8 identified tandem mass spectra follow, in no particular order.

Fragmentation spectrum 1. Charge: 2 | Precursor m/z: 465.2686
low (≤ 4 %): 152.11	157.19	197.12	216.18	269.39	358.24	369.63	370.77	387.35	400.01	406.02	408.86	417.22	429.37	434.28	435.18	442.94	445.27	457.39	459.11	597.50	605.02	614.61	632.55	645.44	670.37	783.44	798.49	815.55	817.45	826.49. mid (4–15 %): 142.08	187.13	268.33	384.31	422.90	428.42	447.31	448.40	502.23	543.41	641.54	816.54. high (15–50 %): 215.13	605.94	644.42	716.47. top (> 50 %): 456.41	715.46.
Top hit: ITATDPIAK
Certainty: 99%
Calculated mass: 928.5229 Da | Bond coverage: 6 of 8
Peaks accounted for:
ion	m/z
y(4)	428.42
y(5)	543.41
y(6)	644.42
y(7)	715.46
y(7)++	358.24
y(8)	816.54
y(8)++	408.86
b(2)	215.13
b(4)	387.35
b(5)	502.23
b(8)	783.44
b(2)-H2O	197.12
b(3)-H2O	268.33
a(2)	187.13
precursor-H2O++	456.41
y(4) isotope	429.37
y(6) isotope	645.44
y(7) isotope	716.47
y(8) isotope	817.45

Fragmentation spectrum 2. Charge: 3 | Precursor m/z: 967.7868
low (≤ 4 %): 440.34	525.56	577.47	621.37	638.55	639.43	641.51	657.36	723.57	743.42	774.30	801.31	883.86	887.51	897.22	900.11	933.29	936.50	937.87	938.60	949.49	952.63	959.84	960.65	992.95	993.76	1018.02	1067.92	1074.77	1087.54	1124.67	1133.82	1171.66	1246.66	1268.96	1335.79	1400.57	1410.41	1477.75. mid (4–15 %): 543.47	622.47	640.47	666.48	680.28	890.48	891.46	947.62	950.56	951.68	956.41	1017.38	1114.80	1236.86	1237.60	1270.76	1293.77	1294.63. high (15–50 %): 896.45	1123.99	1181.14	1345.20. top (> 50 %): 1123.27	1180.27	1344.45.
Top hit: TITNLNPDIEEDTSPNSNSNSNSGKPR
Certainty: 90%
Calculated mass: 2900.3384 Da | Bond coverage: 8 of 26
Peaks accounted for:
ion	m/z
y(14)++	723.57
y(20)++	1074.77
y(21)++	1123.27
y(22)++	1180.27
y(23)++	1236.86
y(24)++	1293.77
y(25)++	1344.45
y(26)++	1400.57
b(5)	543.47
b(6)	657.36
y(4)-NH3	440.34

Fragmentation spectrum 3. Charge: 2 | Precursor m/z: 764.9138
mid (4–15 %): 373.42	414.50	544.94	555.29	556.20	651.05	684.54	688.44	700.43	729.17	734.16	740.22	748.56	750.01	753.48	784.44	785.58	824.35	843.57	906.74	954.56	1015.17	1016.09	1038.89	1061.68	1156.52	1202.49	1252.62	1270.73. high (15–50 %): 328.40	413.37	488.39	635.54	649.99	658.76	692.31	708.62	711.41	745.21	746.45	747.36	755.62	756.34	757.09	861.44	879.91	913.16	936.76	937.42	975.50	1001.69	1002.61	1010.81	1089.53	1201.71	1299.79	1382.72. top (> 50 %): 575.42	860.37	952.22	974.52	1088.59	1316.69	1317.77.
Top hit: IVDINNDGLSDIIK
Certainty: 99%
Calculated mass: 1527.8144 Da | Bond coverage: 12 of 13
Peaks accounted for:
ion	m/z
y(4)	488.39
y(5)	575.42
y(6)	688.44
y(8)	860.37
y(9)	974.52
y(10)	1088.59
y(10)++	544.94
y(11)	1201.71
y(12)	1316.69
y(12)++	658.76
y(13)++	708.62
b(3)	328.40
b(5)	555.29
b(7)	784.44
b(9)	954.56
b(11)	1156.52
b(13)	1382.72
y(8)-NH3	843.57
b(8)-NH3	824.35
b(9)-NH3	937.42
b(12)-NH3	1252.62
a(4)	413.37
y(3) or y(7)++	373.42
precursor-H2O++	756.34
y(8) isotope	861.44
y(9) isotope	975.50
y(10) isotope	1089.53
y(12) isotope	1317.77

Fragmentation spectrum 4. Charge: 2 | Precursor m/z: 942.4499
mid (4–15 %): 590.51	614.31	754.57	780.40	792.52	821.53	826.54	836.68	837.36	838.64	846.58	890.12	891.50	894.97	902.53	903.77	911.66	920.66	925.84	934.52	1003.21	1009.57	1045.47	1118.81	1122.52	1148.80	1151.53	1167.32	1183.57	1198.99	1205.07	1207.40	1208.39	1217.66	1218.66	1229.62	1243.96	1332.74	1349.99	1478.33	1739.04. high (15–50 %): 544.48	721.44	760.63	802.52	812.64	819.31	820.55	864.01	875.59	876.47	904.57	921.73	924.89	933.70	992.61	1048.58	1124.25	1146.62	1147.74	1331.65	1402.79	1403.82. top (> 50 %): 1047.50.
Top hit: GGFGYANAVTADTDHIFK
Certainty: 90%
Calculated mass: 1882.8850 Da | Bond coverage: 8 of 17
Peaks accounted for:
ion	m/z
y(4)	544.48
y(6)	760.63
y(7)	875.59
y(9)	1047.50
y(10)	1146.62
y(11)	1217.66
y(12)	1331.65
y(13)	1402.79
b(9)	837.36
b(11)	1009.57
y(16)-H2O++	876.47
b(8)-NH3	721.44
b(9)-H2O	819.31
precursor-H2O++	933.70
y(9) isotope	1048.58
y(10) isotope	1147.74
y(12) isotope	1332.74
y(13) isotope	1403.82

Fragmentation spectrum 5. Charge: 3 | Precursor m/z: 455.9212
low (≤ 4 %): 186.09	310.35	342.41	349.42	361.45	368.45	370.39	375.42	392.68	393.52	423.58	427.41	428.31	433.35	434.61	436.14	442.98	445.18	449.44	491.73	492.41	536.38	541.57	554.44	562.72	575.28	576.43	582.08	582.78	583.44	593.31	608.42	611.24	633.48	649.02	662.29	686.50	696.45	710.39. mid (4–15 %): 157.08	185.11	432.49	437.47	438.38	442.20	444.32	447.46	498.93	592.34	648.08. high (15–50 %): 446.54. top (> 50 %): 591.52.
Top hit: ALGQIVENGHISK
Certainty: 99%
Calculated mass: 1364.7412 Da | Bond coverage: 4 of 12
Peaks accounted for:
ion	m/z
y(9)++	498.93
y(10)++	562.72
y(11)++	591.52
y(12)++	648.08
b(2)	185.11
a(2)	157.08

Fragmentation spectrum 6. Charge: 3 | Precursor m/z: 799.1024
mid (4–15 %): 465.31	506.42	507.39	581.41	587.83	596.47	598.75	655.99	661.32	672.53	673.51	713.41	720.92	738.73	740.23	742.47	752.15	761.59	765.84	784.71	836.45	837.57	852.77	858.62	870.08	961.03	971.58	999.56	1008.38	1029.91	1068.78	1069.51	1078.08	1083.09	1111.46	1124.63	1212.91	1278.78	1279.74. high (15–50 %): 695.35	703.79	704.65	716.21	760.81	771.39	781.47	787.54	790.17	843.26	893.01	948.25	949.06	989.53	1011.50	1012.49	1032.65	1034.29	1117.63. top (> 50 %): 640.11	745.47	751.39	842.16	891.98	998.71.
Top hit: SGPSATLVYLKPGLPFSEGFSIK
Certainty: 99%
Calculated mass: 2394.2835 Da | Bond coverage: 12 of 22
Peaks accounted for:
ion	m/z
y(9)	1011.50
y(9)++	506.42
y(10)	1124.63
y(12)	1278.78
y(12)++	640.11
y(13)++	703.79
y(14)++	760.81
y(15)++	842.16
y(16)++	891.98
y(17)++	948.25
y(18)++	998.71
y(19)++	1034.29
y(20)++	1078.08
b(8)	713.41
b(10)	989.53
b(11)	1117.63
b(17)++	858.62
b(10)-H2O	971.58
y(21)+++ or y(14)-H2O++	751.39
b(21)++ or y(20)-H2O++	1068.78
y(9) isotope	1012.49

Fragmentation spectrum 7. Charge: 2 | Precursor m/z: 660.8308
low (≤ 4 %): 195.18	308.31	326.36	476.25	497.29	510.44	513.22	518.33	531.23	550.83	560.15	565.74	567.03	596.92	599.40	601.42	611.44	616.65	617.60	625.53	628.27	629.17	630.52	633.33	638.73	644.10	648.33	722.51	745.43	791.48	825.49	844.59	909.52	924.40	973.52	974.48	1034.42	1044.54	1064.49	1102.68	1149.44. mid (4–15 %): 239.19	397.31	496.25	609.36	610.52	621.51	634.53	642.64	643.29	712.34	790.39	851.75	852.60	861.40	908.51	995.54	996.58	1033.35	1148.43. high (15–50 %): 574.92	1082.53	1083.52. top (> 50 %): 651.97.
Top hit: THSSGEILFSSR
Certainty: 99%
Calculated mass: 1319.6470 Da | Bond coverage: 7 of 11
Peaks accounted for:
ion	m/z
y(4)	496.25
y(5)	609.36
y(6)	722.51
y(8)	908.51
y(9)	995.54
y(10)	1082.53
y(11)++	610.52
b(2)	239.19
b(6)	599.40
b(7)	712.34
b(8)	825.49
y(10)-H2O	1064.49
precursor-H2O++	651.97
y(4) isotope	497.29
y(8) isotope	909.52
y(9) isotope	996.58
y(10) isotope	1083.52

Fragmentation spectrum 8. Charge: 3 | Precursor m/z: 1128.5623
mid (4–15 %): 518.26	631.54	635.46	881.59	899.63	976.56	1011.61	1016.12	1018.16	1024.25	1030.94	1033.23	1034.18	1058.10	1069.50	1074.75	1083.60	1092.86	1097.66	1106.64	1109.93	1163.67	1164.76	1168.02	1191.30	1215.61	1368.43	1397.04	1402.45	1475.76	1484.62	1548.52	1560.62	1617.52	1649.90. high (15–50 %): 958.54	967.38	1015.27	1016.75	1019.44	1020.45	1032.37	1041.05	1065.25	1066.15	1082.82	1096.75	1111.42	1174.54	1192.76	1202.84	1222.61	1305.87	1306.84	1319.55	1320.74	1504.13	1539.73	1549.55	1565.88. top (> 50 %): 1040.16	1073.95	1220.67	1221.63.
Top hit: TILHGLGGNDTLIGGTTNDTLVGGSGDDTLTGAGGR
Certainty: 90%
Calculated mass: 3382.6601 Da | Bond coverage: 14 of 35
Peaks accounted for:
ion	m/z
y(6)	518.26
y(7)	631.54
y(11)	1019.44
y(12)	1106.64
y(13)	1163.67
y(14)	1220.67
y(15)	1319.55
y(22)++	1011.61
y(23)++	1040.16
y(24)++	1096.75
b(6)	635.46
b(12)	1192.76
b(13)	1305.87
b(20)++	976.56
b(22)++	1082.82
b(23)++	1111.42
b(31)++	1484.62
b(33)++	1548.52
b(21)-H2O++	1024.25
b(22)-H2O++	1073.95
b(29)-H2O++	1368.43
a(12)	1164.76
y(11) isotope	1020.45
y(14) isotope	1221.63
b(13) isotope	1306.84
y(15) isotope	1320.74

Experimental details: The study covers Bathymodiolus thermophilus and Bathymodiolus azoricus. Sample conditions: material: gill tissue. The protein sample was treated with trypsin for digestion. Fragment masses are of low resolution, good to about 0.5 m/z.